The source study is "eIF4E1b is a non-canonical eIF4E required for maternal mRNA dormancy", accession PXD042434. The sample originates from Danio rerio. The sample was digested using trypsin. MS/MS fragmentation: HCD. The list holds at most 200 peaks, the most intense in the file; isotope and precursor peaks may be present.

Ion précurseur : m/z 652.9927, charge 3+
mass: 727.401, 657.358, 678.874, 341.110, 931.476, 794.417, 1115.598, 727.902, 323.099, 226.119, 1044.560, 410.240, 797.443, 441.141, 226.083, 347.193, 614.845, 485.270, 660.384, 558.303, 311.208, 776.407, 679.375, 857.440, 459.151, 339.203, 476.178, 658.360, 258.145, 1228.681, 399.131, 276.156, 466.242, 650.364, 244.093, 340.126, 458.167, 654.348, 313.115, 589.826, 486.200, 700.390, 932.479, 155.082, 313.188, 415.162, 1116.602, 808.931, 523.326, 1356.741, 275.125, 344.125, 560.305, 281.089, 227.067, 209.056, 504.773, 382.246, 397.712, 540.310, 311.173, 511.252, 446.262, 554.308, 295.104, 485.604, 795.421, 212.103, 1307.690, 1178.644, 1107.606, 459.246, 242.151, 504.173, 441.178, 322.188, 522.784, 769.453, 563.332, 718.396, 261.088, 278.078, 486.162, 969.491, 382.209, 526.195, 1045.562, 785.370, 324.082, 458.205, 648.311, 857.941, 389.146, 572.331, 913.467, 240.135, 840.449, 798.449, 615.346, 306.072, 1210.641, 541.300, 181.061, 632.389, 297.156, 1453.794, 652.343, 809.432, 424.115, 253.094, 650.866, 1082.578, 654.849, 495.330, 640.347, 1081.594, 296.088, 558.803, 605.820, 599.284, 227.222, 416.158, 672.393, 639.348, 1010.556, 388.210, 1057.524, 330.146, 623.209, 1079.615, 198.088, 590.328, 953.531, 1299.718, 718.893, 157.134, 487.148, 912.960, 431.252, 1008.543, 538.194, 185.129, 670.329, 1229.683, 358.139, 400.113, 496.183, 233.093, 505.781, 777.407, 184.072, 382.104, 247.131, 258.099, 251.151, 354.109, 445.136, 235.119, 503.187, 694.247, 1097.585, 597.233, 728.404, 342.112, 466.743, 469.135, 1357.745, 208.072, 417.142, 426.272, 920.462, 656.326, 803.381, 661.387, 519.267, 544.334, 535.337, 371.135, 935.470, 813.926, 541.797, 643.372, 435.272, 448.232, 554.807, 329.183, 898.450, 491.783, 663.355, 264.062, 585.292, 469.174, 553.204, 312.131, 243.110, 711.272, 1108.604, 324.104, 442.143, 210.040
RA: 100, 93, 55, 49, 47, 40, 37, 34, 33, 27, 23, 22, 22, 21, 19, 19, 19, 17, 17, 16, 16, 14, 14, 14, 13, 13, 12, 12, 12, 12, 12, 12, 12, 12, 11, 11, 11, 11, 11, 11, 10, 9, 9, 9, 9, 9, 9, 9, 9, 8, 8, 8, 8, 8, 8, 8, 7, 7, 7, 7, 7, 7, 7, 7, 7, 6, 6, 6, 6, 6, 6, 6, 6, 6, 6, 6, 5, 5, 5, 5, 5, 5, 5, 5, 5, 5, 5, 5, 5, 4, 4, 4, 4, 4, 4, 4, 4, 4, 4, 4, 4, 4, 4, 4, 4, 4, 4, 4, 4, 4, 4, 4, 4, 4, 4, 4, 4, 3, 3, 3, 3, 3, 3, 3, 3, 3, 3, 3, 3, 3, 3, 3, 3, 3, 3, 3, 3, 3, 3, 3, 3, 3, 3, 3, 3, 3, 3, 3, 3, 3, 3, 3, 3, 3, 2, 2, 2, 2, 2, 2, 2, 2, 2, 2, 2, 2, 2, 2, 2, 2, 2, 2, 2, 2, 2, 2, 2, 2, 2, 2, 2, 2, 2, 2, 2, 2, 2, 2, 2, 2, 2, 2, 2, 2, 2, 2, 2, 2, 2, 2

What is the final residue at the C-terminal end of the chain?
It is lysine (K).

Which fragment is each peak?
155.082 is internal PG, 157.134 is internal AI-CO, 185.129 is internal AI, 212.103 is internal PN, 226.083 is b2-H2O, 226.119 is internal PGA, 227.067 is b2-NH3, 233.093 is internal N[-17.0265]Y-CO, 235.119 is internal HP, 242.151 is internal GAI, 244.093 is b2, 247.131 is internal HH-CO, 251.151 is internal IH, 258.145 is y2-H2O, 261.088 is internal N[-17.0265]Y, 275.125 is internal HH, 276.156 is y2, 311.173 is internal PNV, 313.115 is a3, 313.188 is internal GAIA, 322.188 is internal AIH, 323.099 is b3-H2O, 324.082 is b3-NH3, 324.104 is b3-H2O isotope, 329.183 is y6++, 339.203 is internal PGAI, 341.110 is b3, 342.112 is b3 isotope, 347.193 is y3, 358.139 is internal N[-17.0265]YP, 382.209 is internal PNVA, 388.210 is internal IHH, 389.146 is internal QN[-17.0265]Y, 397.712 is y7++, 410.240 is internal PGAIA, 415.162 is internal N[-17.0265]YPG, 435.272 is internal IAIH, 446.262 is y4, 448.232 is internal HPNV, 459.246 is internal AIHH, 466.242 is y8++, 466.743 is y8++ isotope, 476.178 is a4, 486.162 is b4-H2O, 486.200 is internal QN[-17.0265]YP, 487.148 is b4-NH3, 504.173 is b4, 511.252 is internal PNVAE, 522.784 is y9++, 523.326 is internal PGAIAI, 558.303 is y10++, 558.803 is y10++ isotope, 560.305 is y5, 614.845 is y11++, 615.346 is y11++ isotope, 639.348 is y6-H2O, 650.364 is y12++, 650.866 is y12++ isotope, 657.358 is y6, 658.360 is y6 isotope, 678.874 is y13++, 679.375 is y13++ isotope, 711.272 is b7-H2O, 718.396 is y14-H2O++, 718.893 is y14-H2O++ isotope, 727.401 is y14++, 727.902 is y14++ isotope, 728.404 is y14++ 2nd isotope, 776.407 is y7-H2O, 777.407 is y7-H2O isotope, 794.417 is y7, 795.421 is y7 isotope, 808.931 is y15++, 809.432 is y15++ isotope, 857.440 is y16++, 857.941 is y16++ isotope, 912.960 is y17-NH3++, 913.467 is y8-H2O, 931.476 is y8, 932.479 is y8 isotope, 1044.560 is y9, 1045.562 is y9 isotope, 1097.585 is y10-H2O, 1115.598 is y10, 1116.602 is y10 isotope, 1228.681 is y11, 1229.683 is y11 isotope, 1299.718 is y12, 1356.741 is y13, 1357.745 is y13 isotope, 1453.794 is y14

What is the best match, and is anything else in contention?
DQN[-17.0265]YPGAIAIHHPNVAEK (prob. 0.90)

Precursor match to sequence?
+3.7 ppm, based on a calculated m/z of 652.9903.